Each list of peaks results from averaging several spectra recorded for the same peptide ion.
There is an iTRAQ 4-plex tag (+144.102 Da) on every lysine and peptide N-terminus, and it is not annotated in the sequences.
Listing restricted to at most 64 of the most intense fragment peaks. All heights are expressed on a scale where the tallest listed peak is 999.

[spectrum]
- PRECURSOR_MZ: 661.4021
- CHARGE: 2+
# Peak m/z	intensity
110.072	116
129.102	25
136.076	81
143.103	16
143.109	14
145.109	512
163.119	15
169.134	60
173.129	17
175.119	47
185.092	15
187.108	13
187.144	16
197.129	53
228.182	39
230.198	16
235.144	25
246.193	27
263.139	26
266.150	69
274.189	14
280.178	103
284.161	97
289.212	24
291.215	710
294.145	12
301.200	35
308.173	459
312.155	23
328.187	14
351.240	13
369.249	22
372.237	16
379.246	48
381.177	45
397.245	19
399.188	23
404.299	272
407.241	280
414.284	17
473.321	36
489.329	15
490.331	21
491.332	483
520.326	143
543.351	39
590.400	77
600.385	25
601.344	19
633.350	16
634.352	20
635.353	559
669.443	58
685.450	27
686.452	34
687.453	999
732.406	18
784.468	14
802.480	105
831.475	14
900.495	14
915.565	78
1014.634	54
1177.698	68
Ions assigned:
- y1 +K, 291.215
- y2 +I, 404.299
- y3 +S, 491.332
- y4 +V, 590.400
- y5 +P, 687.453
- y6 +D, 802.480
- y7 +L, 915.565
- y8 +V, 1014.634
- b1 +Y, 308.173
- b2 +V, 407.241
- b3 +L, 520.326
- b4 +D, 635.353
- b5 +P, 732.406
- b6 +V, 831.475
- y1-NH3, 274.189
- y3-H2O, 473.321
- y5-H2O, 669.443
- y6-H2O, 784.468
- b7-H2O, 900.495
- a1, 280.178
- a2, 379.246
- internal PV-CO, 169.134
- internal VS, 187.108
- internal PV, 197.129
- internal PVS-H2O, 266.150
- internal PVS, 284.161
- internal DPV, 312.155
- internal VLD, 328.187
- internal PVSI, 397.245
- internal DPVS, 399.188
- imm(Y), 136.076
- tag ion, 145.109
Best match: YVLDPVSIK, 0.99
PTMs: only the fixed ones
Monoisotopic mass: 1320.7897 Da
Explained intensity: 86%
Species: Plasmodium falciparum

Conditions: Organism of origin: Plasmodium falciparum. Precursor fragmentation: HCD.